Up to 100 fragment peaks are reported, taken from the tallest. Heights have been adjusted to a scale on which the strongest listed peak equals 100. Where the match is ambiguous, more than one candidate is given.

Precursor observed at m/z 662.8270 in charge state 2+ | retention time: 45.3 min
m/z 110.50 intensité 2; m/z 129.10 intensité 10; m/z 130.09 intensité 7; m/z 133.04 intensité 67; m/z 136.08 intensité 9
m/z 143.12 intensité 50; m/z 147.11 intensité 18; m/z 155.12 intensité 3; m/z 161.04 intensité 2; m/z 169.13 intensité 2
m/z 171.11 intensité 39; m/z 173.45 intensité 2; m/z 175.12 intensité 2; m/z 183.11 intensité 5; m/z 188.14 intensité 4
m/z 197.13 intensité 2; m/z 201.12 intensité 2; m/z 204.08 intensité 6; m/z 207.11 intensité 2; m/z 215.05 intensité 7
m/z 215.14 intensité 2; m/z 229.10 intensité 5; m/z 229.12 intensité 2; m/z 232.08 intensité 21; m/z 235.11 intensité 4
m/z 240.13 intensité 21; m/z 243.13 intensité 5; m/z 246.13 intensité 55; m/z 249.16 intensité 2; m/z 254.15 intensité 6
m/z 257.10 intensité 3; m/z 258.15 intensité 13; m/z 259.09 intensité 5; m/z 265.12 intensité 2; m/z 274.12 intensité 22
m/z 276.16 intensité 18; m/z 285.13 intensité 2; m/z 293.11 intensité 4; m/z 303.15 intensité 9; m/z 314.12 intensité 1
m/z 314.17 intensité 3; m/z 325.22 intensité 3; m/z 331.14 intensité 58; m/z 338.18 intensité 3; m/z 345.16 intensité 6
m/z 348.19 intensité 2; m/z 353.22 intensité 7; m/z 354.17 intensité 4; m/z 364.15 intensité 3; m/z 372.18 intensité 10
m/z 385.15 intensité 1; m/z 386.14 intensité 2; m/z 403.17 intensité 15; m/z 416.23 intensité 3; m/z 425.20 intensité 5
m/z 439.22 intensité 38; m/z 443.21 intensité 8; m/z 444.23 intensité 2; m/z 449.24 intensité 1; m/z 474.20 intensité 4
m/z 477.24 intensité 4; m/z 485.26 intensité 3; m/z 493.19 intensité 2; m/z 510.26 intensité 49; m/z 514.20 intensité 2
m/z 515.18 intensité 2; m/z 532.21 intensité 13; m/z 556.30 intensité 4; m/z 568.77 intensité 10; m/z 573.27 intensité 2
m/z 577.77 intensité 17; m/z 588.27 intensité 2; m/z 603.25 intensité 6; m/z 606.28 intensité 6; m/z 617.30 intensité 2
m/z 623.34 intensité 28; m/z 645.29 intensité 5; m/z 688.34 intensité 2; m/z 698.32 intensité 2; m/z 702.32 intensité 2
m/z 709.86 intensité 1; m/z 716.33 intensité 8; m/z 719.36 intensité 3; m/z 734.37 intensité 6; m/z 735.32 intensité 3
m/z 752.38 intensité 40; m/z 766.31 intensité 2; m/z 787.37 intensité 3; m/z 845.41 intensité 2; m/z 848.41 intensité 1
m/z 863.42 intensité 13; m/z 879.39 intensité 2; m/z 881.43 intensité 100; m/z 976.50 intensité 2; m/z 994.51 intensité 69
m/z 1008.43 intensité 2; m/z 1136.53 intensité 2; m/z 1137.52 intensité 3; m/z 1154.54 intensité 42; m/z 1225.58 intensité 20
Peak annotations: y1 +K at 147.11, y2 +E at 276.16, y3 +Y at 439.22, y4 +A at 510.26, y5 +I at 623.34, y6 +E at 752.38, y7 +E at 881.43, y8 +L at 994.51, y9 +C(+57.02) at 1154.54, y9^2 at 577.77, y10 +A at 1225.58, b2 +VA at 171.11, b3 +C(+57.02) at 331.14, b4 +L at 444.23, b5 +E at 573.27, b6 +E at 702.32, y1-H2O at 129.10, y1-NH3 at 130.09, y2-H2O at 258.15, y6-H2O at 734.37, y7-H2O at 863.42, y8-H2O at 976.50, y9-H2O at 1136.53, y9-NH3 at 1137.52, y9-H2O^2 at 568.77, a2 at 143.12, a3 at 303.15, a4 at 416.23, int. AC(+57.02)-CO at 204.08, int. AY-CO at 207.11, int. LE-CO at 215.14, int. AC(+57.02) at 232.08, int. AY at 235.11, int. LE at 243.13, int. C(+57.02)L-CO at 246.13, int. EE at 259.09, int. YE-CO at 265.12, int. C(+57.02)L at 274.12, int. YE at 293.11, int. EIA at 314.17, int. AC(+57.02)L at 345.16, int. IAY at 348.19, int. LEE-H2O at 354.17, int. AYE at 364.15, int. LEE at 372.18, int. C(+57.02)LE-H2O at 385.15, int. C(+57.02)LE at 403.17, int. EEIA at 443.21, int. AC(+57.02)LE at 474.20, int. EIAY at 477.24, int. LEEI at 485.26, int. C(+57.02)LEE at 532.21, imm(C(cam)) at 133.04, imm(Y) at 136.08
Candidate sequences:
1) VAC(+57.02)LEEIAYEK (confidence 99%)
Elemental formula: C58H93N13O20S | Monoisotopic mass: 1323.6381 Da | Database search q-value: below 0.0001 | Source protein: Glucose-1-phosphate thymidylyltransferase (rfbA2, A0AA86AQ93) | Measured neutral mass: 1323.639 Da

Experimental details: The study's record names Sulfurospirillum multivorans and Sulfurospirillum cavolei NBRC 109482. Conditions of this sample: material: cells; extract: crude extract, short SDS gel cleanup. The sample was digested using trypsin. Spectra were recorded on Orbitrap Fusion using HCD fragmentation.